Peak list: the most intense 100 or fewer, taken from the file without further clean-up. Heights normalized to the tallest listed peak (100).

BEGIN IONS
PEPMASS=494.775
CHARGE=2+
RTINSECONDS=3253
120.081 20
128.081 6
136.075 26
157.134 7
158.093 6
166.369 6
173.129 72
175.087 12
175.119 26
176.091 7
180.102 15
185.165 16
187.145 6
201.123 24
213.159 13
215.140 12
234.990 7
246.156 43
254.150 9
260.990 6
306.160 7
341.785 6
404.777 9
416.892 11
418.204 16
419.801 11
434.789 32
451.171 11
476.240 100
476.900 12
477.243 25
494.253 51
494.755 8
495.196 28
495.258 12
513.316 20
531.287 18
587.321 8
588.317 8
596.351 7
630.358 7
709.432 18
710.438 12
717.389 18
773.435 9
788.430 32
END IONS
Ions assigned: 173.129 a2, 246.156 y2, 788.430 y8, 175.119 y1, 201.123 b2, 531.287 y5, 717.389 y7, 418.204 y4, 254.150 b3-H2O, 630.358 y6, 158.093 y1-NH3
Proposed sequence: SLASVLGDAR
Posterior probability: 99%
Theoretical neutral mass: 987.5349 Da; Matched intensity: 33%; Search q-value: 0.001; Source protein: Lankamycin synthase (PTSG_07899, F2UGN1); Residues: 7190-7199; Neutral mass: 987.535 Da; Order not shown by the fragments: S1-L2, G7-D8

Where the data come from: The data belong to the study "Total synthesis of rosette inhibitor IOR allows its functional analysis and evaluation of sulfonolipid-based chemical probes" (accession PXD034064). The study examines the function and protein binding partners of the bacterial sulfonolipid IOR-1A, an inhibitor of rosette formation in the choanoflagellate Salpingoeca rosetta. Synthetic photoaffinity IOR probes were applied to live cells or lysates of S. rosetta and of the bacteria Algoriphagus machipongonensis and Echinicola pacifica. After UV crosslinking, probe-bound proteins were enriched and identified by chemical proteomics. Peptides were generated by digestion with trypsin.